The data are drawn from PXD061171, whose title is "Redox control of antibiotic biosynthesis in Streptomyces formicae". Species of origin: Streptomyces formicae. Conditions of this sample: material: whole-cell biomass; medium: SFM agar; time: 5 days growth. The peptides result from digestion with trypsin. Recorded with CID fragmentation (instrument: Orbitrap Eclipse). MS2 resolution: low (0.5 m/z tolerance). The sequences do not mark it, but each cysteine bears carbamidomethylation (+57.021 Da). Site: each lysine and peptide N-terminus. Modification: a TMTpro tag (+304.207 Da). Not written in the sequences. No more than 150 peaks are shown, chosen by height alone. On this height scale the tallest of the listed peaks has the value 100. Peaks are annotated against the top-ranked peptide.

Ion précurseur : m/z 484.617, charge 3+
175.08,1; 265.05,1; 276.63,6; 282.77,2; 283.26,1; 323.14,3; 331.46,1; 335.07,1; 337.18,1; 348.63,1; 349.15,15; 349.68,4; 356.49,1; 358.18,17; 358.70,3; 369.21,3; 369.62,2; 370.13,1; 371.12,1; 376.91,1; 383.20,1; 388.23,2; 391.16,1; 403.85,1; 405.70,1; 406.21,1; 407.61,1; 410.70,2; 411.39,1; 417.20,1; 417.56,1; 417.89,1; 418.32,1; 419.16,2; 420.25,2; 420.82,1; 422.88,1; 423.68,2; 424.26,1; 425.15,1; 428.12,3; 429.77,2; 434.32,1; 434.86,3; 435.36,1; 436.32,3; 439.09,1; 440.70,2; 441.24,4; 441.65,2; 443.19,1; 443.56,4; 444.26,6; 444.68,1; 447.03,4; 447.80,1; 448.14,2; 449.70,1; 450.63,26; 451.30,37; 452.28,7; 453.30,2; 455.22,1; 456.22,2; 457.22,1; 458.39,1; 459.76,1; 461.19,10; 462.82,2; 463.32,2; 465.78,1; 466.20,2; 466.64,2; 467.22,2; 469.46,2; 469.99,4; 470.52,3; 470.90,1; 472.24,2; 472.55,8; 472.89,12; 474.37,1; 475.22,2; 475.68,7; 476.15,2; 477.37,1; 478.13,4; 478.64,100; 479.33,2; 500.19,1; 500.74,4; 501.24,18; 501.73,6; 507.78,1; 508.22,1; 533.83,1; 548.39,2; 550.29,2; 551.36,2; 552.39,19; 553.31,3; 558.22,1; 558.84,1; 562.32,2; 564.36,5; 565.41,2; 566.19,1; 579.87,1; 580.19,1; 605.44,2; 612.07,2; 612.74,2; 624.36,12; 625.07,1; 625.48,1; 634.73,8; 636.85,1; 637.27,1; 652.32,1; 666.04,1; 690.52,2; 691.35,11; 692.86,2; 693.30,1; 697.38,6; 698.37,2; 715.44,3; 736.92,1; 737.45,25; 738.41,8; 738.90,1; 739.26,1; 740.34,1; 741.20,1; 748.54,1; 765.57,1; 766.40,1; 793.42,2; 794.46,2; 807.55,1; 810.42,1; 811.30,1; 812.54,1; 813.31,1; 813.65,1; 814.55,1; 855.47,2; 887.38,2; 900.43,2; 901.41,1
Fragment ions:
y1	451.30
y2	552.39
y3	715.44
y3^2	358.18
b1	420.25
b3	624.36
b4	737.45
b5	900.43
b5^2	450.63
b6^2	501.24
p-18^3	478.64
y1 M+1	452.28
y2 M+1	553.31
b4 M+1	738.41
b5 M+1	901.41
Potential peptides:
1. DFGLYTK (moderate, 80%)
2. M[+15.9949]LFTSTK (very weak, 15%)